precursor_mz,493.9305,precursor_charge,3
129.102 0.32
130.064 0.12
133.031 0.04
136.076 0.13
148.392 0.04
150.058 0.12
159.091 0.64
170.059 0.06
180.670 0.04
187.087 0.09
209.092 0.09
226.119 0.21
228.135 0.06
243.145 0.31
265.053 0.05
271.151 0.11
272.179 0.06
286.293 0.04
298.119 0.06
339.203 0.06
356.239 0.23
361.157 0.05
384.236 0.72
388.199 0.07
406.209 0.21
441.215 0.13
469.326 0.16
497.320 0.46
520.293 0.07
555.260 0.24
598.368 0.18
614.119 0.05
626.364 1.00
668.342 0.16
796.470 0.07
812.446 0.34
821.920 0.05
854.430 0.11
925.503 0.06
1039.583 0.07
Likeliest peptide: RNLIEWLNKYM
Probability correct: 0.99
Mods: none
Formula: C68H106N18O17S
Monoisotopic mass: 1478.7704 Da
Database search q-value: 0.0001
Organism: Homo sapiens
Order taken from the database: R1-N2, K9-Y10
Peak assignments: 626.36 (b5), 384.24 (b3), 159.09 (Imm-W), 497.32 (b4), 812.45 (b6), 243.15 (int. NK), 555.26 (y4), 356.24 (a3), 406.21 (int. NKY), 598.37 (a5), 469.33 (a4), 668.34 (y5), 136.08 (Imm-Y), 441.22 (y3), 150.06 (y1), 854.43 (y6), 271.15 (b2), 1039.58 (b8), 520.29 (b8 2+), 228.14 (int. NL)

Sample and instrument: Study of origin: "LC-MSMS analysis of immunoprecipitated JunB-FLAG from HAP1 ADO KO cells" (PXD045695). The sample was obtained from Homo sapiens. Experimental condition: strain: HAP1; material: cells; genotype: ADO knockout, transfected with JUNB-FLAG plasmid; health: chronic myelogenous leukemia derived cell line; treatment: non-targeting control siRNA; dose: 25 nM siRNA; medium: IMDM; extract: JUNB-FLAG immunoprecipitation (Flag-Trap), Arg-C digest. The peptide ions were fragmented by HCD; the mass spectrometer was Orbitrap Eclipse.